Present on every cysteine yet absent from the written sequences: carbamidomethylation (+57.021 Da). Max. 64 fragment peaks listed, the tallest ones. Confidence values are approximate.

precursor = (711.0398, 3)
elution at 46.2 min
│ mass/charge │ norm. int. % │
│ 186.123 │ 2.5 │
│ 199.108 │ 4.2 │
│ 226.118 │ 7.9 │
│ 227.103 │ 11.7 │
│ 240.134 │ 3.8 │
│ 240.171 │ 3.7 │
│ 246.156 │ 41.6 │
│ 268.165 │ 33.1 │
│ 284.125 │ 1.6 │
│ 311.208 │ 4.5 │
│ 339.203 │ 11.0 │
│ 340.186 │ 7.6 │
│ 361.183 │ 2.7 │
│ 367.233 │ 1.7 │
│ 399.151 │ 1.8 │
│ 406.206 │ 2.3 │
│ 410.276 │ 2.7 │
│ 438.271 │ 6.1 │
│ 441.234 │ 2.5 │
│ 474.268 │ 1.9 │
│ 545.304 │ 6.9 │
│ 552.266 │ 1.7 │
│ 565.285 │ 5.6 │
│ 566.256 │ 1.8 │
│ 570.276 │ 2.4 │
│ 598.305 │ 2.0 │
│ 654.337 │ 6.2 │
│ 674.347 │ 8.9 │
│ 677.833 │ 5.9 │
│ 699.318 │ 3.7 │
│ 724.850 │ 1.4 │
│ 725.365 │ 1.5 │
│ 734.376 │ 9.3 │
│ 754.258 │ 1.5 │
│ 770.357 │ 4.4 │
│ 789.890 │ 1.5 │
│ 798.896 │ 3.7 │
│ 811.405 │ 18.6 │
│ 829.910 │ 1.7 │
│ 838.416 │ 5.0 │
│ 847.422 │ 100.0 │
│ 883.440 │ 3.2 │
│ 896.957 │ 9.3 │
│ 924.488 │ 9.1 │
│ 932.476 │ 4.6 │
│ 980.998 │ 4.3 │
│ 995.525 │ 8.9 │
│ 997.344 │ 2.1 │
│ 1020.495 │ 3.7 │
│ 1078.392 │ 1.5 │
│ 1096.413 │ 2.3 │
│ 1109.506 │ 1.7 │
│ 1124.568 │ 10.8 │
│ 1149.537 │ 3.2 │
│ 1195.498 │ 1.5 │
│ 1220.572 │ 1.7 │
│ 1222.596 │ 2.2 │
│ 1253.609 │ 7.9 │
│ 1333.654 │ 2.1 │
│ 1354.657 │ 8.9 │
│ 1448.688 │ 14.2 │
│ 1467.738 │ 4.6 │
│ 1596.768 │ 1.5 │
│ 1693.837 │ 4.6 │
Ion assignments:
m/z 246.16: y_2 +AR
m/z 361.18: y_3 +D
m/z 474.27: y_4 +I
m/z 545.30: y_5 +A
m/z 674.35: y_6 +E
m/z 811.41: y_7 +H
m/z 406.21: y_7^2
m/z 924.49: y_8 +L
m/z 995.53: y_9 +A
m/z 1124.57: y_10 +E
m/z 1253.61: y_11 +E
m/z 1354.66: y_12 +T
m/z 677.83: y_12^2
m/z 1467.74: y_13 +L
m/z 734.38: y_13^2
m/z 798.90: y_14^2 +E
m/z 1693.84: y_15 +P
m/z 847.42: y_15^2
m/z 896.96: y_16^2 +V
m/z 932.48: y_17^2 +A
m/z 981.00: y_18^2 +P
m/z 654.34: y_18^3
m/z 268.17: b_3 +VAP
m/z 339.20: b_4 +A
m/z 438.27: b_5 +V
m/z 725.37: y_13-18^2
m/z 789.89: y_14-18^2
m/z 838.42: y_15-18^2
m/z 240.17: a_3
m/z 311.21: a_4
m/z 410.28: a_5
m/z 199.11: internal PE-28
m/z 227.10: internal PE
m/z 240.13: internal APA
m/z 340.19: internal PEL
m/z 441.23: internal PELT
m/z 570.28: internal PELTE
m/z 699.32: internal PELTEE
Peptide call: VAPAVPELTEEALHEAIDAR
P(correct): 99%
Modifications: none
Elemental formula: C93H151N25O32
Monoisotopic mass: 2130.0957 Da
Share of listed intensity explained: 83%
Backbone bonds with an ion: 17 of 19
Protein's organism: Chaetomium thermophilum
Observed mass: 2130.098 Da
Order not shown by the fragments: V1-A2, A19-R20

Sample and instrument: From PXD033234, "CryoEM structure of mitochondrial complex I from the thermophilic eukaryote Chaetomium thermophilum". The specimen is from Thermochaetoides thermophila. The sample: material: purified mitochondrial complex I. Peptides were produced with trypsin as the protease. Setup: Orbitrap Fusion Lumos, HCD.